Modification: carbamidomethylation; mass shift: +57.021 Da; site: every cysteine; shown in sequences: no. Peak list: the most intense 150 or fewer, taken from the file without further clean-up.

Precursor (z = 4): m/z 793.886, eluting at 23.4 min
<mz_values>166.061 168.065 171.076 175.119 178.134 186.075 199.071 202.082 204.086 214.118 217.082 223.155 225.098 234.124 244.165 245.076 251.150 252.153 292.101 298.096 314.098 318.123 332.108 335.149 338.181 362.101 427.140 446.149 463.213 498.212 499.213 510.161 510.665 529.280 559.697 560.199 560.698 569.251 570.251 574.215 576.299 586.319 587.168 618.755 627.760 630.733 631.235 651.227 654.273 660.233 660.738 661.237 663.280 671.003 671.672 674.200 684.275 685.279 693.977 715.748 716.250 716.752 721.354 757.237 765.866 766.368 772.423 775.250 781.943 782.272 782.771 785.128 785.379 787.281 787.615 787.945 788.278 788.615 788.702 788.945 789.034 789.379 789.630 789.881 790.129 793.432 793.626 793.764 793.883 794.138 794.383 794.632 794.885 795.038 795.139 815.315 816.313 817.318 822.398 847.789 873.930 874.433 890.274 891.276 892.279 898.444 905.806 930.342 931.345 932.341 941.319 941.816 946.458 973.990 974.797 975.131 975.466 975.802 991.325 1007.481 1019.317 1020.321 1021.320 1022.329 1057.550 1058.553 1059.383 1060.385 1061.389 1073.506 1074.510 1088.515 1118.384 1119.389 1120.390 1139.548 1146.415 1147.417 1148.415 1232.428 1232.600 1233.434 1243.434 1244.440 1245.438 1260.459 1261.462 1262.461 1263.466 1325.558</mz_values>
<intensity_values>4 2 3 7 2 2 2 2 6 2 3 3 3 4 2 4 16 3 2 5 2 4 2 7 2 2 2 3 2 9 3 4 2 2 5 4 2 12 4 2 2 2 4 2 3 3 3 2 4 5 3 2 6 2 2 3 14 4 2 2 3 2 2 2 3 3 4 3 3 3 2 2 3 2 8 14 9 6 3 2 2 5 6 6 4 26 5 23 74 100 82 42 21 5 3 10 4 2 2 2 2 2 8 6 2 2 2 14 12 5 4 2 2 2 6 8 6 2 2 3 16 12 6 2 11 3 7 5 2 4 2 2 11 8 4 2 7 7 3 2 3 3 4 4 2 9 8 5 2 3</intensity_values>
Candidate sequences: {"LHSDSGISVDSQSLHDQQPHTQTASGQALK": "60%"}
Fragment assignments: 223.16: a2; 251.15: b2; 252.15: b2 isotope; 338.18: b3; 586.32: y6-NH3; 721.35: y20+++; 789.38: p-H2O++++; 789.63: p-NH3++++; 789.88: p-NH3++++ isotope; 790.13: p-NH3++++ 2nd isotope; 793.88: p++++; 794.14: p++++ isotope; 794.38: p++++ 2nd isotope; 794.63: p++++ 3rd isotope; 873.93: y16++; 874.43: y16++ isotope; 973.99: y18++; 974.80: y28+++; 975.13: y28+++ isotope; 975.47: y28+++ 2nd isotope; 975.80: y28+++ 3rd isotope; 1007.48: b19-H2O++
Likely co-fragmented peptide: HCECSTDEVNSEDMDAYCR, charge 3, m/z 793.29; its peaks: 175.12: y1; 298.10: b2; 335.15: y2; 427.14: b3; 498.21: y3; 569.25: y4; 587.17: b4; 674.20: b5; 684.28: y5; 775.25: b6; 815.32: y6; 890.27: b7; 930.34: y7; 1019.32: b8; 1059.38: y8; 1118.38: b9; 1146.42: y9; 1232.43: b10; 1260.46: y10

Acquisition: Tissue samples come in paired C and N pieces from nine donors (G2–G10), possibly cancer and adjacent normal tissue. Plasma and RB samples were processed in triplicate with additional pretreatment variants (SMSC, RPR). Proteolytic enzyme: trypsin. Fragment ions were generated by HCD.